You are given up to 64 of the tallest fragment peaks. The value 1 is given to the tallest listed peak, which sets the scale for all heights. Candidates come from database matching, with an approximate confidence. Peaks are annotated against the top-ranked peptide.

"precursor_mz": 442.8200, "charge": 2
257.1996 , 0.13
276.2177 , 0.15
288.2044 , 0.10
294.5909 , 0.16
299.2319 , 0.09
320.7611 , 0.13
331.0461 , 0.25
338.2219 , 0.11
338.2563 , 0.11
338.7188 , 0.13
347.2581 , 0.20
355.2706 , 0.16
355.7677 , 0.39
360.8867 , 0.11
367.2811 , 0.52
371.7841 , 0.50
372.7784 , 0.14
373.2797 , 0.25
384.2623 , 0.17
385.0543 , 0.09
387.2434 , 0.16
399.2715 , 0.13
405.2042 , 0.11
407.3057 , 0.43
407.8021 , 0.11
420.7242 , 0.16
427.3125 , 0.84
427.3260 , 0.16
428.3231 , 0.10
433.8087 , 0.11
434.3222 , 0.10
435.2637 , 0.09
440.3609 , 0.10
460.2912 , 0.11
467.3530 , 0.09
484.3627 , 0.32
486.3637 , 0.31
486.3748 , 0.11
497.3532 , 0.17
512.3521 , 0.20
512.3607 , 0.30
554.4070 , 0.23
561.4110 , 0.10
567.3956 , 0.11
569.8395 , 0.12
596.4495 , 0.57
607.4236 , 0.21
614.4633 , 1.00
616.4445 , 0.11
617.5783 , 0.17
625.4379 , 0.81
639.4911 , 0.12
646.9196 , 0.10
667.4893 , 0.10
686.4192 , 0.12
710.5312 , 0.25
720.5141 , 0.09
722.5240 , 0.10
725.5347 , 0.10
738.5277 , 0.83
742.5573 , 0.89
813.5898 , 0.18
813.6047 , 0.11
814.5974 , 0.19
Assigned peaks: {"614.46": "y5", "742.56": "y6", "738.53": "b7", "625.44": "b6", "371.78": "y6^2", "407.31": "y7^2", "484.36": "a5", "486.36": "y4", "373.28": "y3", "710.53": "a7", "607.42": "b6-18", "512.35": "b5", "813.59": "y7", "355.27": "y3-18", "399.27": "b4", "257.20": "KK internal", "433.81": "p-18^2", "725.53": "y6-17", "720.51": "b7-18"}
Top candidate: AAKKILIK
Estimated confidence: 99%
Precursor error: +4.0 ppm | Explained intensity: 47% | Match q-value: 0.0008 | Taxon: Mus musculus | Measured neutral mass: 883.625 Da

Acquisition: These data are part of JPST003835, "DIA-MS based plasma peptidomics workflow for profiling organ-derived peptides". The sample is from Mus musculus. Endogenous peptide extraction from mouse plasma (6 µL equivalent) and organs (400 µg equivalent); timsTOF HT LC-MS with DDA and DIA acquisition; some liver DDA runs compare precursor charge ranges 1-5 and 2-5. Conditions of this sample: material: liver; extract: endogenous peptide extract. Undigested sample; no protease applied. Instrument | timsTOF HT.